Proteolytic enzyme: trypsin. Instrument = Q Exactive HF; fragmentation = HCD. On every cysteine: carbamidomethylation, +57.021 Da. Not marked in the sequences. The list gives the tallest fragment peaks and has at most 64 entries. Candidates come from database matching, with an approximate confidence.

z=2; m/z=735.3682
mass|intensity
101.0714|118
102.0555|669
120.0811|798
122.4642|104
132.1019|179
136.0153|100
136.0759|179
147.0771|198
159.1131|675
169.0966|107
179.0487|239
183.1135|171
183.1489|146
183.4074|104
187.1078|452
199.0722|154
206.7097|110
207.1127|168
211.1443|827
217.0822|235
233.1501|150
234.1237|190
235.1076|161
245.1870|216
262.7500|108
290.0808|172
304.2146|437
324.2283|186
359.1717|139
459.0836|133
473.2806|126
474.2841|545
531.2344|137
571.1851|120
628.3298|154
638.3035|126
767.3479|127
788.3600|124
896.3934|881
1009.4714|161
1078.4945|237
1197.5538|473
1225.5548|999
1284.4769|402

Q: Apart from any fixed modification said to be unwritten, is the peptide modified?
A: No, none to report.

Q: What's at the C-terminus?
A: It is leucine or isoleucine (L/I).

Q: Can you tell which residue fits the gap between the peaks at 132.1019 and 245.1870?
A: The peaks are 113.0851 apart, matching leucine or isoleucine (L/I) with residue mass 113.0841.

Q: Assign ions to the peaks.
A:
- 132.1019: y1
- 245.1870: y2
- 638.3035: b5
- 767.3479: b6
- 896.3934: b7
- 1009.4714: b8
- 1225.5548: b10
- 1078.4945: b9-H2O
- 1197.5538: a10
- 102.0555: imm E
- 120.0811: imm F
- 136.0759: imm Y

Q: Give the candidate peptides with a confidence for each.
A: RGYFNEELSEIL
Estimated probability: 0.99